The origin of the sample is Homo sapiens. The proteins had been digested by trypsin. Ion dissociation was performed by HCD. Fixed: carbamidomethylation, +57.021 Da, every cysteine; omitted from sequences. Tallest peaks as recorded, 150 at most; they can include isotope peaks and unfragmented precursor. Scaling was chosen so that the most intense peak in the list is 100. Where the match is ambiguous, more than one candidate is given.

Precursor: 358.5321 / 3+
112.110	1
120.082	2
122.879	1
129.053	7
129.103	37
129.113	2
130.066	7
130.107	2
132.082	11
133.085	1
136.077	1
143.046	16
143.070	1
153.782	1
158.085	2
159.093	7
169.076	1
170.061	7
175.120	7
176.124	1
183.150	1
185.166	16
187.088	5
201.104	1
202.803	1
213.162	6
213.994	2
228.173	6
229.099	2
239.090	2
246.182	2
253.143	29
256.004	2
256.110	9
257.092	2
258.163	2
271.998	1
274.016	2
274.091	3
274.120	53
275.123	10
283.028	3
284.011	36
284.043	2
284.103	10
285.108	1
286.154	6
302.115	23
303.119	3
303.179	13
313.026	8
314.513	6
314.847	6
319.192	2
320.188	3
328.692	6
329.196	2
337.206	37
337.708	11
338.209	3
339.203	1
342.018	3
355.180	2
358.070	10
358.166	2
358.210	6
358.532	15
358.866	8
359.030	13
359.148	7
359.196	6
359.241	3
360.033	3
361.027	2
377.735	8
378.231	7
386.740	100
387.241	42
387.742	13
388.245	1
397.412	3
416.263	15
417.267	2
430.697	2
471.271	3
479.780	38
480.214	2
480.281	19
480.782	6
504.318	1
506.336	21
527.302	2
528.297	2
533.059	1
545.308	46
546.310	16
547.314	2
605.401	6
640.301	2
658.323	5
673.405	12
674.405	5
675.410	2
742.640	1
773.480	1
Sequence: N[Deamidated]WVKELQR
Chance of being right: 99%
Chemical formula: C48H76N14O14
Theoretical neutral mass: 1072.5665 Da
Explained intensity: 63%
Bonds covered: 7 of 7
Assignments:
m/z 175.120: y1 +R
m/z 303.179: y2 +Q
m/z 416.263: y3 +L
m/z 545.308: y4 +E
m/z 673.405: y5 +K
m/z 337.206: y5++
m/z 386.740: y6++ +V
m/z 258.163: y6+++
m/z 479.780: y7++ +W
m/z 320.188: y7+++
m/z 302.115: b2 +N[Deamidated]W
m/z 658.323: b5 +VKE
m/z 286.154: y2-NH3
m/z 527.302: y4-H2O
m/z 328.692: y5-NH3++
m/z 377.735: y6-H2O++
m/z 378.231: y6-NH3++
m/z 471.271: y7-NH3++
m/z 284.103: b2-H2O
m/z 274.120: a2
m/z 358.532: precursor+++
m/z 228.173: int. VK
m/z 129.113: imm R
m/z 159.093: imm W
m/z 176.124: y1 isotope
m/z 275.123: a2 isotope
m/z 285.108: b2-H2O isotope
m/z 303.119: b2 isotope
m/z 329.196: y5-NH3++ isotope
m/z 337.708: y5++ isotope
m/z 338.209: y5++ 2nd isotope
m/z 358.866: precursor+++ isotope
m/z 387.241: y6++ isotope
m/z 387.742: y6++ 2nd isotope
m/z 388.245: y6++ 3rd isotope
m/z 417.267: y3 isotope
m/z 480.281: y7++ isotope
m/z 480.782: y7++ 2nd isotope
m/z 546.310: y4 isotope
m/z 547.314: y4 2nd isotope
m/z 674.405: y5 isotope
m/z 675.410: y5 2nd isotope